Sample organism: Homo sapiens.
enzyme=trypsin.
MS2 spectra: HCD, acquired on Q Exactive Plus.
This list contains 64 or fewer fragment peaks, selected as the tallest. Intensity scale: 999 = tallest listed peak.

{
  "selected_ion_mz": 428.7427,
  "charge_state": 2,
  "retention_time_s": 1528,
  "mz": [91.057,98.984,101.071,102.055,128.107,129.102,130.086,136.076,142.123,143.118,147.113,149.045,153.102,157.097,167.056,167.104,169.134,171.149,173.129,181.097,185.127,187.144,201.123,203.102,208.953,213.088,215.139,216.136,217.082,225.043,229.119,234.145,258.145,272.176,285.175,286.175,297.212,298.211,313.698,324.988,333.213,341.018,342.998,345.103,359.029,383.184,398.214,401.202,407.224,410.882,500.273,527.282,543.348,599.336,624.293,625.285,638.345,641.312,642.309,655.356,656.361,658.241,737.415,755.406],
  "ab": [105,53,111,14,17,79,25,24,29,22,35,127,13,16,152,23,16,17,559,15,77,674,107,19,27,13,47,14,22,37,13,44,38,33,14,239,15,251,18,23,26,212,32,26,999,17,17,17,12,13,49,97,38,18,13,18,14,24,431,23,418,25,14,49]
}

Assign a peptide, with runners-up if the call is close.
#1 TVGVVDTR[Label:13C(6)15N(4)], very high, 99%

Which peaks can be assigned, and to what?
a(2) = 173.129, y(6) = 656.361, y(2) = 286.175, b(2) = 201.123, y(1) = 185.127, y(4) = 500.273, b(3) = 258.145, y(5) = 599.336, y(3) = 401.202, y(6)-H2O = 638.345, y(7)-H2O = 737.415

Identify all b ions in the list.
b2 and b3.

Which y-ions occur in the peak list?
y1, y2, y3, y4, y5 and y6.

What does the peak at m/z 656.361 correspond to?
m/z: 656.361 | Ion: y(6) | Description: the last 6 residues (GVVDTR), charge 1+

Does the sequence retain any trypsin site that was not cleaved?
There are none.